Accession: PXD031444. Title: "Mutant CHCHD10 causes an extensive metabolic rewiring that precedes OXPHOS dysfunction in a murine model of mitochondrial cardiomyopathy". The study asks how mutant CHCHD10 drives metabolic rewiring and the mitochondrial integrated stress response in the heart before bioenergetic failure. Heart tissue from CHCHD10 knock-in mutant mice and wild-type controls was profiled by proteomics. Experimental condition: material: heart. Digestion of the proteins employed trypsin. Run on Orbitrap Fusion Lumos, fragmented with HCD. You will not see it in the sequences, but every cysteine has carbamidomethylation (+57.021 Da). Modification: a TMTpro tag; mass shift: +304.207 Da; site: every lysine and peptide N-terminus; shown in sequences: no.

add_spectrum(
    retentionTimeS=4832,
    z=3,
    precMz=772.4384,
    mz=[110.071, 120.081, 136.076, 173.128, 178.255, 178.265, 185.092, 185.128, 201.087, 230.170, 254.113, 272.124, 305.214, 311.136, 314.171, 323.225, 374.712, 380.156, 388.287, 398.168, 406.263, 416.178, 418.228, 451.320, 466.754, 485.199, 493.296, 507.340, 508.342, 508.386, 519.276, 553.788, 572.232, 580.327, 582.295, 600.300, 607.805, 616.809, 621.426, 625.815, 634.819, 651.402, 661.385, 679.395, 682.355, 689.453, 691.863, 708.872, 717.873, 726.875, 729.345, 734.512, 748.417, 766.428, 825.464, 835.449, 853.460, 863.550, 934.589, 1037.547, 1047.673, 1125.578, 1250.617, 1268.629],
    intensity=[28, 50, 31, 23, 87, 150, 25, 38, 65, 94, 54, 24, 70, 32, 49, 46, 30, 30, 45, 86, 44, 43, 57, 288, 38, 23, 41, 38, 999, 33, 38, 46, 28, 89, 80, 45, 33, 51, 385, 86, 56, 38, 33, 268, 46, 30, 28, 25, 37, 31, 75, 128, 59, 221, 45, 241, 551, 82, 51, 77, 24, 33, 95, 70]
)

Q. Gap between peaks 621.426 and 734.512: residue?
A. The peaks are 113.086 apart, matching leucine or isoleucine (L/I) with residue mass 113.084.

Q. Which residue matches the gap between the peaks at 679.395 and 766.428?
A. The gap equals 87.033 and corresponds to serine (S), which has a residue mass of 87.032.

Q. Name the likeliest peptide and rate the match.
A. TSSVSSPSSGSLAELLGK (0.99)

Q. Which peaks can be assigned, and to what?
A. {"185.092": "internal SP", "185.128": "internal LA", "201.087": "internal AE", "254.113": "internal SSP-H2O", "272.124": "internal SSP", "305.214": "tag ion", "314.171": "internal LAE", "406.263": "b1+", "416.178": "internal PSSGS", "451.320": "y1+", "493.296": "b2+", "508.342": "y2+", "580.327": "b3+", "621.426": "y3+", "651.402": "a4+", "661.385": "b4-H2O+", "679.395": "b4+", "734.512": "y4+", "748.417": "b5-H2O+", "766.428": "b5+", "825.464": "a6+", "835.449": "b6-H2O+", "853.460": "b6+", "863.550": "y5+", "934.589": "y6+", "1037.547": "b8+", "1047.673": "y7+", "1250.617": "b11-H2O+", "1268.629": "b11+"}

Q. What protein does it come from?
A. FAST kinase domain-containing protein 4 (Tbrg4, Q91YM4), residues 40 to 57.

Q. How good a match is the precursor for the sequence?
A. The computed m/z is 772.4365; the error is therefore +2.4 ppm.